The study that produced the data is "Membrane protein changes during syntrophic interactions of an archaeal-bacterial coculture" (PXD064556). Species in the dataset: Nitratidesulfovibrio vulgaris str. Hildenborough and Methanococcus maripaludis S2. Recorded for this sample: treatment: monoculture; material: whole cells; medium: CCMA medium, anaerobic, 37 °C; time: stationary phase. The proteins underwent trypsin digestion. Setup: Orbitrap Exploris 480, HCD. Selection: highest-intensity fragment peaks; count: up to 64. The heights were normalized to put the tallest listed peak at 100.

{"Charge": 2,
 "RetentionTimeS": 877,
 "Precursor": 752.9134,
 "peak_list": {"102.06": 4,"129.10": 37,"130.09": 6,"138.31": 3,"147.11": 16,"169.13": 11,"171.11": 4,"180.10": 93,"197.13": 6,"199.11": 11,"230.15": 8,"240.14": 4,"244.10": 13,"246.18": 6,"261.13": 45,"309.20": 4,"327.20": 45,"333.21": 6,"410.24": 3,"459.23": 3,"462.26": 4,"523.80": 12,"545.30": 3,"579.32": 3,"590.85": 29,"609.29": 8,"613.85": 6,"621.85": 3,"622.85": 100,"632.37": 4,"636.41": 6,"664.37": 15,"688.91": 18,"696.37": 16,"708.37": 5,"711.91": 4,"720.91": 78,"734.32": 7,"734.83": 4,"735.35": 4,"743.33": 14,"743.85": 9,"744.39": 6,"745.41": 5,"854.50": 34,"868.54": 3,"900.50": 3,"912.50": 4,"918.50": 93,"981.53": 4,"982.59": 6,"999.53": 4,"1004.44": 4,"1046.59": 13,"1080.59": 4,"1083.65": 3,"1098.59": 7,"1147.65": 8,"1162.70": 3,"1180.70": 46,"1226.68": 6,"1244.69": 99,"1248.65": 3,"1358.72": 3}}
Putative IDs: {"LM[Oxidation]PTKPLVM[Oxidation]ESVK": "99%"}
Mods: oxidation on M2 and oxidation on M9; Calculated mass: 1503.8041 Da; Error: +5.4 ppm; Explained intensity: 75%; Bonds covered: 10 of 12; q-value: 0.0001; Precursor neutral mass: 1503.812 Da; Residues whose order the peaks leave open: P6-V8
Peaks accounted for: 129.10 = y1-H2O | 130.09 = y1-NH3 | 147.11 = y1 | 171.11 = internal-PT-CO | 197.13 = b2-CH4SO | 199.11 = internal-PT | 230.15 = internal-TK | 246.18 = y2 | 261.13 = b2 | 309.20 = internal-PTK-H2O | 327.20 = internal-PTK | 333.21 = y3 | 459.23 = b4 | 462.26 = y4 | 523.80 = y9(2+) | 590.85 = y11-CH4SO(2+) | 609.29 = y5 | 613.85 = y11-H2O(2+) | 622.85 = y11(2+) | 636.41 = internal-PTKPLV | 664.37 = y12-CH4SO(2+) | 696.37 = y12(2+) | 720.91 = prec-CH4SO(2+) | 854.50 = y8-CH4SO | 900.50 = y8-H2O | 918.50 = y8 | 1046.59 = y9 | 1083.65 = y10-CH4SO | 1147.65 = y10 | 1180.70 = y11-CH4SO | 1226.68 = y11-H2O | 1244.69 = y11